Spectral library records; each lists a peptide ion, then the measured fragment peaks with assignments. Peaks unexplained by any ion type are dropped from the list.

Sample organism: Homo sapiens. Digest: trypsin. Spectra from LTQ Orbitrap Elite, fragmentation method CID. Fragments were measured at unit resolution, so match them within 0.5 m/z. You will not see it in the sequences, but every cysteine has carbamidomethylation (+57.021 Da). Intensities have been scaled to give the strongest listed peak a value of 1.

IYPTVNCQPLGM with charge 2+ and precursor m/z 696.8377
417.28 | 0.211 y4
545.21 | 0.179 y5
556.41 | 0.176 b5-H2O
574.39 | 0.369 b5
705.25 | 0.130 y6
819.46 | 1.000 y7
848.49 | 0.115 b7
918.48 | 0.065 y8
959.64 | 0.079 b8-NH3
976.65 | 0.278 b8
1116.58 | 0.082 y10
1186.71 | 0.211 b10
1243.76 | 0.132 b11
Confidence: confident